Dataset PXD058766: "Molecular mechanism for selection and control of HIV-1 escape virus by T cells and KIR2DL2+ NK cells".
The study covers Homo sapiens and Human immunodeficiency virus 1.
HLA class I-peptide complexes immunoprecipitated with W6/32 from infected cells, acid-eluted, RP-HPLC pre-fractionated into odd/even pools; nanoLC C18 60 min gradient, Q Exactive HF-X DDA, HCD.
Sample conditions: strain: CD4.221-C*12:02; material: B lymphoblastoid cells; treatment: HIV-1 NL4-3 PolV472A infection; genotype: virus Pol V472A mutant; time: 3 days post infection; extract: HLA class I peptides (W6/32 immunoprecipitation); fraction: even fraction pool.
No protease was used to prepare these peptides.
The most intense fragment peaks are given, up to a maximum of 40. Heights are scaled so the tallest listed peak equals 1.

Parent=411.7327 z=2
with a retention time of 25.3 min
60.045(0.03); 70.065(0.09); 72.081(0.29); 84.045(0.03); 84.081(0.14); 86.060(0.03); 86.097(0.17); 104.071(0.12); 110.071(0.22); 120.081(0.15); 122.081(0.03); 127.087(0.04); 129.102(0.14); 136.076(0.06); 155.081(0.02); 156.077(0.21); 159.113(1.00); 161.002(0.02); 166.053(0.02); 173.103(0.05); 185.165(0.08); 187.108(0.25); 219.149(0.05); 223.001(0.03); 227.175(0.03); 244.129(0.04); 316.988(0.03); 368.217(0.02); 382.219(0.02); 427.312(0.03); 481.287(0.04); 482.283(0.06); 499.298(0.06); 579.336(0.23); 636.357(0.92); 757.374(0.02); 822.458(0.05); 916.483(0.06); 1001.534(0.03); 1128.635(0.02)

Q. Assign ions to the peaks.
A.
159.113 a2+
636.357 y6+
72.081 immonium V
187.108 b2+
579.336 y5+
110.071 immonium H
156.077 y1+
70.065 immonium P
482.283 y4+
822.458 prec+
244.129 b3+
127.087 internal GP-CO
60.045 a1+
382.219 internal GPAR
368.217 y7++
155.081 internal GP

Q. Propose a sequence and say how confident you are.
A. SVGPARVH 99%

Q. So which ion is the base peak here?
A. The identity of the m/z 159.113 peak is a2+: the first 2 residues (SV), charge 1+, minus CO.

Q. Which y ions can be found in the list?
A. y1, y4, y5, y6 and y7.

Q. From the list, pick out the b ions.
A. b2 and b3.

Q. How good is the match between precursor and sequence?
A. The theoretical m/z is 411.7327, which gives an error of +0.1 ppm.